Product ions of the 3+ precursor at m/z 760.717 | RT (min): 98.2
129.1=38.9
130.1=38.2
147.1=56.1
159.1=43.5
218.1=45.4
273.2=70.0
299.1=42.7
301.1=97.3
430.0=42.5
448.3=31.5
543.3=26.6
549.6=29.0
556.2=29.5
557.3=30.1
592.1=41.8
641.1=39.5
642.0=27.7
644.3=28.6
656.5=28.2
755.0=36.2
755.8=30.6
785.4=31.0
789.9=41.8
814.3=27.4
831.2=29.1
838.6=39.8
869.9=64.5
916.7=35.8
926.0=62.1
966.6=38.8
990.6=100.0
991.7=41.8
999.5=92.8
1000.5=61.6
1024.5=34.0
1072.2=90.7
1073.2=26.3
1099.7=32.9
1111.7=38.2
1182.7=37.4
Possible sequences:
- HYEILEVDVASWFKDVMAK (confidence 0.99)
Formula: C106H158N24O30S
Calculated monoisotopic mass: 2279.1296 Da
Explained intensity: 73%
From protein: Dual specificity mitogen-activated protein kinase kinase 7 (Map2k7, Q8CE90)
Precursor neutral mass: 2279.129 Da
Residues whose order the peaks leave open: V7-D8, F13-D15
Ions assigned:
147.1  y1
218.1  y2
448.3  y4
838.6  y7
1024.5  y8
1111.7  y9
556.2  y9^2
1182.7  y10
592.1  y10^2
641.1  y11^2
869.9  y15^2
926.0  y16^2
990.6  y17^2
1072.2  y18^2
301.1  b2
543.3  b4
656.5  b5
785.4  b6
999.5  b8
549.6  b9^2
966.6  b16^2
129.1  y1-H2O
273.2  a2
755.0  prec-H2O^3
159.1  imm W
1000.5  b8 M+1

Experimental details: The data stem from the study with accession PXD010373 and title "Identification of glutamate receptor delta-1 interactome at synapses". The sample comes from Mus musculus. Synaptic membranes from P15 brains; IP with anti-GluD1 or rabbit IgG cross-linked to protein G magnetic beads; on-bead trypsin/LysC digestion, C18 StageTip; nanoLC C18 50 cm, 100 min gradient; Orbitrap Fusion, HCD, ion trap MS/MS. The sample: strain: Swiss; material: brain synaptic membrane fraction; time: postnatal day 15; extract: immunoprecipitation, on-bead tryptic digest. The digest was prepared with trypsin. The peptide ions were fragmented by HCD; the mass spectrometer was Orbitrap Fusion Lumos. MS2 resolution: low (0.5 m/z tolerance).